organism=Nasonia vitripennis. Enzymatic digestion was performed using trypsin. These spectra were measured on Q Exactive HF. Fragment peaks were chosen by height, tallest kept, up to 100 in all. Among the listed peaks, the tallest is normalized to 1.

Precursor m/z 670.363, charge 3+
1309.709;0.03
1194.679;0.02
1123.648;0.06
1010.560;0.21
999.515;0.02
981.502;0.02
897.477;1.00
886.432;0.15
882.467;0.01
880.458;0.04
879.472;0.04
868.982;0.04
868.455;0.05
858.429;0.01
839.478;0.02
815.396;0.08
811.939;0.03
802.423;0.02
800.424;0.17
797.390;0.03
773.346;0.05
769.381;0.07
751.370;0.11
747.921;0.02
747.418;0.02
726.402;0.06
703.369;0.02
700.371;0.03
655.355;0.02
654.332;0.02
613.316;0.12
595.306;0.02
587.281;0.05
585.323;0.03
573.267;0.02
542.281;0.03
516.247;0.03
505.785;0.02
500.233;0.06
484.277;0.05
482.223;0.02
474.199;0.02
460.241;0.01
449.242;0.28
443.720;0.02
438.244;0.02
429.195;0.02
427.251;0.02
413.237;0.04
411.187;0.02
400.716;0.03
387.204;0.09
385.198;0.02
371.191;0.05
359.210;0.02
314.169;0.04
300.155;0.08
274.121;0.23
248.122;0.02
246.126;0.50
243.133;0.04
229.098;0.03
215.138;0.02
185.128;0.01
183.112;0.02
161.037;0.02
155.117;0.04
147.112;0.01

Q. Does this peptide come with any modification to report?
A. Yes. Present: carbamidomethylation on C1.

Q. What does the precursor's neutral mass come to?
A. Applying (m/z − 1.00728) × 3 yields 2008.067 Da.

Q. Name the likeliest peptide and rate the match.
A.
- C[Carbamidomethyl]LIEALDAILPPSRPTDK (confidence 0.99)

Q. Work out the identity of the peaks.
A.
- y1 +K, 147.112
- y4 +PTD, 460.241
- y6 +SR, 703.369
- y7 +P, 800.424
- y7++, 400.716
- y8 +P, 897.477
- y8++, 449.242
- y9 +L, 1010.560
- y9++, 505.785
- y10 +I, 1123.648
- y11 +A, 1194.679
- y12 +D, 1309.709
- y12++, 655.355
- y14++ +AL, 747.418
- y15++ +E, 811.939
- b2 +C[Carbamidomethyl]L, 274.121
- b3 +I, 387.204
- b4 +E, 516.247
- b5 +A, 587.281
- b6 +L, 700.371
- b7 +D, 815.396
- b8 +A, 886.432
- b9 +I, 999.515
- y8-H2O, 879.472
- y8-NH3, 880.458
- b7-H2O, 797.390
- b9-H2O, 981.502
- a2, 246.126
- a3, 359.210
- internal AL, 185.128
- internal IE-CO, 215.138
- internal IE, 243.133
- internal ALD, 300.155
- internal IEA, 314.169
- internal ALDA, 371.191
- internal LDAI, 413.237
- internal LIEA, 427.251
- internal EALD, 429.195
- internal PPSR, 438.244
- y14++ M+1, 747.921

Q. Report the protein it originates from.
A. Elongation factor 1-alpha (100114226, A0A7M7LUH4), residues 227 to 244 (other genes whose proteins hold it: 2).

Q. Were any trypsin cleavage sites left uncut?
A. No, none.